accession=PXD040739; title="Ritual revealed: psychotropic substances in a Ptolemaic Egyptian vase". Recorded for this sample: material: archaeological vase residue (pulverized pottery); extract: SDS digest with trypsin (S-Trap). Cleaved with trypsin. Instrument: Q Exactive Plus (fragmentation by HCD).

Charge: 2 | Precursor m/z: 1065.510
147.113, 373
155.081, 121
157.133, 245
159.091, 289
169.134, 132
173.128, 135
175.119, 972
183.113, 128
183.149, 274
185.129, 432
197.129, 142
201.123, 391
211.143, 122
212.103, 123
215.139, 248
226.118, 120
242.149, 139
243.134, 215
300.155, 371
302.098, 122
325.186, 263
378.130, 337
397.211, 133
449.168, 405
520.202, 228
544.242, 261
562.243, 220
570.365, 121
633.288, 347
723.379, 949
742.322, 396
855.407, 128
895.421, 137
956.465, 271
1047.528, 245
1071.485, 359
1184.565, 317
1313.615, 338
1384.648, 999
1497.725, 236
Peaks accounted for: y1 +K (147.113); y3 +SY (397.211); y6 +SEE (742.322); y7 +L (855.407); y8 +T (956.465); y9 +D (1071.485); y10 +L (1184.565); y11 +E (1313.615); y12 +A (1384.648); y13 +I (1497.725); b2 +LA (185.129); b5 +FDD (562.243); b6 +A (633.288); b5-18 (544.242); a2 (157.133); internal-LS-28 (173.128); internal-LS-18 (183.113); internal-TL-18 (197.129); internal-LS (201.123); internal-TL (215.139); internal-EL (243.134); internal-DAI (300.155); internal-DDA (302.098); internal-FDD (378.130); internal-AFDD (449.168)
Interpretation: LAFDDAIAELDTLSEESYK
Estimated probability: 99%
Could also be: nothing close
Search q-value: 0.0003
Stretches of unproven order: L1-A2, F3-D5, S14-E16, S17-Y18